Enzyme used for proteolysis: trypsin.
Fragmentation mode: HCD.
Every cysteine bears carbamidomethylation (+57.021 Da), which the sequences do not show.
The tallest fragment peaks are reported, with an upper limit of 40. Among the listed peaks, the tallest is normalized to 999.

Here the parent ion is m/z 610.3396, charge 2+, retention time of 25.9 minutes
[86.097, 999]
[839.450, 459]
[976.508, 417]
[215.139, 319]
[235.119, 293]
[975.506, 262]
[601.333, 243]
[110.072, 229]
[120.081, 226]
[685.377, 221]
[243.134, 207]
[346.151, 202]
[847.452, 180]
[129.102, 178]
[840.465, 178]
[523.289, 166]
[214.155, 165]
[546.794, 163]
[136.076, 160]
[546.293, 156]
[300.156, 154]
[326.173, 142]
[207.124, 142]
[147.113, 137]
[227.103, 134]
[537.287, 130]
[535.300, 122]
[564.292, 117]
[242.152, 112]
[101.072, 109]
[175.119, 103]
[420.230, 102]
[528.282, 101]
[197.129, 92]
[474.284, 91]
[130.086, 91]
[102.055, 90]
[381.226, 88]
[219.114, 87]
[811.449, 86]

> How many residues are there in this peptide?
Peptide length = 11 residues.

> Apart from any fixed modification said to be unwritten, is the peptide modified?
No, none to report.

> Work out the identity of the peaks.
110.072 = H immonium, 120.081 = F immonium, 129.102 = y1-H2O, 130.086 = y1-NH3, 147.113 = y1, 219.114 = b2, 381.226 = y3, 420.230 = b8 2+, 474.284 = b4, 528.282 = b10-H2O 2+, 535.300 = y5, 537.287 = b10 2+, 601.333 = prec-H2O 2+, 685.377 = b6, 839.450 = b8

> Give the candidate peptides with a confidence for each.
FAVRPNPGPHK [secure]